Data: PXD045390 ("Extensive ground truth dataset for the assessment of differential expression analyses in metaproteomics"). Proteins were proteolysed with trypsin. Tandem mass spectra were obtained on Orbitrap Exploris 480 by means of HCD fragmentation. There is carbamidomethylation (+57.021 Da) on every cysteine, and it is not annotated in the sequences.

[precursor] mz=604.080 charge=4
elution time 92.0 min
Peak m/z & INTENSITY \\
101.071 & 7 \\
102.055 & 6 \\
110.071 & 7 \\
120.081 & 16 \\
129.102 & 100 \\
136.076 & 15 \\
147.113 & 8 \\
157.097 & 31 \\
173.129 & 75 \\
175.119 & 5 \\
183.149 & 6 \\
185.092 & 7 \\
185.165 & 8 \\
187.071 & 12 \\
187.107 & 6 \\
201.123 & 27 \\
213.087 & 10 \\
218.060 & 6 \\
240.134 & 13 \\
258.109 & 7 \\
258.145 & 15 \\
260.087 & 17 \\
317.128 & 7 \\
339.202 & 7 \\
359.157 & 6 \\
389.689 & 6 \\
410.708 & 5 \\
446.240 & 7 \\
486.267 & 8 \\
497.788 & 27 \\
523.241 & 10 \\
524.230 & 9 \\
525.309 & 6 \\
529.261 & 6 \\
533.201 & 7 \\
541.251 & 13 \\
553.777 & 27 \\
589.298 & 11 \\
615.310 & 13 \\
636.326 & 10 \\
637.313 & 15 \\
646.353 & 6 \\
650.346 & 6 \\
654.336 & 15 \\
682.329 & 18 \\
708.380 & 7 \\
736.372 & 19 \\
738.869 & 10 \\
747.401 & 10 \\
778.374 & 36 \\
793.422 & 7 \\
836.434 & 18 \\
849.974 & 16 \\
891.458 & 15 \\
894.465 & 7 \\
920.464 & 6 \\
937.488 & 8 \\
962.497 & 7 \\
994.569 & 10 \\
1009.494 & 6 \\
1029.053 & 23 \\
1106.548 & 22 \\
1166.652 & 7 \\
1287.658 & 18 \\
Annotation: y1 +K at 147.113; y4 +THT at 486.267; y5 +E at 615.310; y6 +Y at 778.374; y6^2 at 389.689; y7 +I at 891.458; y8 +A at 962.497; y11 +PDI at 1287.658; y12^2 +K at 708.380; y15^2 +GLI at 849.974; y19^2 at 1029.053; b2 +GV at 157.097; b3 +T at 258.145; b3-H2O at 240.134; b4-H2O at 339.202; a2 at 129.102; int SGD at 260.087; int VSGD at 359.157; E immonium at 102.055; H immonium at 110.071; Y immonium at 136.076
Interpretation: GVTVSGDVGLIKPDIAIYETHTK
P(correct): 80%
Not ruled out: GVTVSGDVGLIKPDLAIYETHTK 15%
Observed mass: 2412.291 Da
Another precursor seems to contribute: QQFHIPSVLGEAPDFTDQQKK (4+), giving b4 at 541.251; y5 at 646.353; b5 at 654.336; y6 at 747.401; y7 at 894.465; b8 at 937.488; y8 at 1009.494; y9 at 1106.548